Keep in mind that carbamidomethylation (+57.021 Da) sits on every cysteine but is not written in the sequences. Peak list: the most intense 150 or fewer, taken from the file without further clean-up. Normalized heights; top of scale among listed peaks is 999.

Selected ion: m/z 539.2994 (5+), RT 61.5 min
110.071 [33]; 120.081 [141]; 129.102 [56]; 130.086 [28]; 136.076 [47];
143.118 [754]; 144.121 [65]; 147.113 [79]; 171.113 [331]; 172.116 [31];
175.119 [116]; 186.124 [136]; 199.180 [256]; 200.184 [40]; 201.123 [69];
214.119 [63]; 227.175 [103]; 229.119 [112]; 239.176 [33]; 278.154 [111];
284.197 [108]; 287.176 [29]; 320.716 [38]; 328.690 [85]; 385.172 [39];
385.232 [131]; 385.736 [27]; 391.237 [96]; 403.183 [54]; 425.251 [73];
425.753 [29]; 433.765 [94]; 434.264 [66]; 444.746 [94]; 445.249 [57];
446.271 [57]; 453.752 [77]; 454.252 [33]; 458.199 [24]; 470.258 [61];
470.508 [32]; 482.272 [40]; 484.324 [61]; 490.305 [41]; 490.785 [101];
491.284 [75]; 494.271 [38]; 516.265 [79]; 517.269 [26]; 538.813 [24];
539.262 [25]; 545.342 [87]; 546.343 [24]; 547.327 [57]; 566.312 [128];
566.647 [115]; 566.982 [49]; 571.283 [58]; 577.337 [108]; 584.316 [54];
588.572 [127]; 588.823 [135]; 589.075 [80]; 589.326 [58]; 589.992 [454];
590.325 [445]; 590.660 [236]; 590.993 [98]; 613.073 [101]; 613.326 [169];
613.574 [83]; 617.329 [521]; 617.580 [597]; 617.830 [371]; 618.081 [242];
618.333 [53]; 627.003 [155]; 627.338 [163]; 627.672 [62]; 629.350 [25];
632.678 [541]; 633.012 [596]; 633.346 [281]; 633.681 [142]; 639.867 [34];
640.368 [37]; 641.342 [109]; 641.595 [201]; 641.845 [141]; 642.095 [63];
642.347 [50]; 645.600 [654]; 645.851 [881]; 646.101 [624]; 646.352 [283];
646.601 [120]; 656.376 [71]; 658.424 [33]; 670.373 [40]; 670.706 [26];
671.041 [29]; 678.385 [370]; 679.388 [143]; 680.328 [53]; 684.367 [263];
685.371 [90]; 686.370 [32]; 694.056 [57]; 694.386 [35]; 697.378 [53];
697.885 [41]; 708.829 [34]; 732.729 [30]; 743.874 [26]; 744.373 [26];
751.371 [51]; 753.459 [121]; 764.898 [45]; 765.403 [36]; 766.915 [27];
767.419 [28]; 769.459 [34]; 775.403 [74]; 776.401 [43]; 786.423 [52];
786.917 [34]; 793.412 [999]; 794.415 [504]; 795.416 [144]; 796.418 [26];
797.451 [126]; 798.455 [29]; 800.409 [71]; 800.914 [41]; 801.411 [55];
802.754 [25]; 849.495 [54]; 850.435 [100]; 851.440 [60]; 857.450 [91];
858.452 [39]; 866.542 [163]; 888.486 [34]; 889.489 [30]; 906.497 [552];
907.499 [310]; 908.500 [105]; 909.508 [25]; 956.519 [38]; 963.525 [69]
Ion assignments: [(175.119, "y1 +R"), (484.324, "y4 +PVL"), (320.716, "y5++ +R"), (433.765, "y7++ +PE"), (490.785, "y8++ +N"), (547.327, "y9++ +L"), (639.867, "y11++ +NA"), (697.378, "y12++ +D"), (566.312, "y14+++ +FR"), (589.992, "y15+++ +A"), (632.678, "y16+++ +Q"), (670.373, "y17+++ +L"), (694.056, "y18+++ +A"), (227.175, "b2 +LL"), (613.326, "b5 +DRD"), (684.367, "b6 +A"), (797.451, "b7 +L"), (764.898, "b13++"), (800.409, "b14++ +A"), (849.495, "y7-NH3"), (425.251, "y7-NH3++"), (482.272, "y8-NH3++"), (766.915, "y13-NH3++"), (641.845, "b11-NH3++"), (199.180, "a2"), (656.376, "a6"), (769.459, "a7"), (458.199, "int(DRDA)"), (120.081, "immonium F"), (200.184, "a2 isotope"), (425.753, "y7-NH3++ isotope"), (434.264, "y7++ isotope"), (491.284, "y8++ isotope"), (566.647, "y14+++ isotope"), (566.982, "y14+++ 2nd isotope"), (590.325, "y15+++ isotope"), (590.660, "y15+++ 2nd isotope"), (590.993, "y15+++ 3rd isotope"), (633.012, "y16+++ isotope"), (633.346, "y16+++ 2nd isotope"), (633.681, "y16+++ 3rd isotope"), (640.368, "y11++ isotope"), (642.347, "b11-NH3++ isotope"), (670.706, "y17+++ isotope"), (671.041, "y17+++ 2nd isotope"), (685.371, "b6 isotope"), (686.370, "b6 2nd isotope"), (694.386, "y18+++ isotope"), (697.885, "y12++ isotope"), (765.403, "b13++ isotope"), (767.419, "y13-NH3++ isotope"), (798.455, "b7 isotope"), (800.914, "b14++ isotope"), (801.411, "b14++ 2nd isotope")]
Suggested sequence: LLDRDALQAFRDNALNPERPVLR
How sure: 99%
Elemental formula: C117H194N38O35; Mass error: +1.4 ppm; Order not shown by the fragments: D3-D5, F10-R11, P17-E18, P20-L22
Looks chimeric with: FGGLKPDAAVIVATVR (3+, m/z 538.65): y4 446.271, y5 545.342, y6 658.424, b9 857.450, b10 956.519

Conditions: The protease used was trypsin. Setup: Orbitrap Exploris 480, HCD.